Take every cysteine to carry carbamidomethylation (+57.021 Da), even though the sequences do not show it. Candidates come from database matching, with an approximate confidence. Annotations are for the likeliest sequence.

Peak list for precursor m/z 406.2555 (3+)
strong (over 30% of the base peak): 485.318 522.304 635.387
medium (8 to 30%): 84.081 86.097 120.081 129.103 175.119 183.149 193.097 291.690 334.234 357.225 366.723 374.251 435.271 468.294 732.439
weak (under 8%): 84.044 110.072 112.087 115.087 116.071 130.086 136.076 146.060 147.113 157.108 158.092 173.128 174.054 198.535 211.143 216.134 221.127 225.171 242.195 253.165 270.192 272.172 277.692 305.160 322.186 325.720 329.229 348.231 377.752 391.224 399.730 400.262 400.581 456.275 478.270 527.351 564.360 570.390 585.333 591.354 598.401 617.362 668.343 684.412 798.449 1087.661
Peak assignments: {"y1 +R": 175.12, "y2 +F": 322.19, "y3 +L": 435.27, "y4 +S": 522.30, "y5 +I": 635.39, "y6 +P": 732.44, "y6^2+": 366.72, "b2 +RL": 270.19, "b3 +S": 357.23, "b4 +K": 485.32, "b5^2+ +P": 291.69, "b6^2+ +I": 348.23, "y1-18": 157.11, "y1-17": 158.09, "y2-17": 305.16, "b2-17": 253.17, "b4-17": 468.29, "b5-18": 564.36, "a2": 242.20, "a3": 329.23, "precursor-17^3+": 400.58, "int. PI-28": 183.15, "int. PI": 211.14, "int. SK": 216.13, "Imm-K-17": 84.08, "Imm-L/I": 86.10, "Imm-R-17": 112.09, "Imm-F": 120.08}
Candidate: RLSKPISLFR
Confidence: 0.99
Other candidates: none in contention
Molecular formula: C56H97N17O13
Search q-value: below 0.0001
From protein: Heterokaryon incompatibility domain-containing protein (SMACR_08522, A0A8S8ZHQ2)
Organism: Sordaria macrospora
Precursor neutral mass: 1215.745 Da
Order taken from the database: R1-L2

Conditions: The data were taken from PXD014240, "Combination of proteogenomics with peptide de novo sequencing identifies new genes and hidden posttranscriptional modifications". Organism of origin: Sordaria macrospora. Conditions of this sample: strain: R19027 (wild type); genotype: wild type; genome: PRJNA391581; material: mycelium; time: 7 days; medium: BMM liquid medium; method: trypsin digestion, pH 8. The peptides come from proteins digested with trypsin.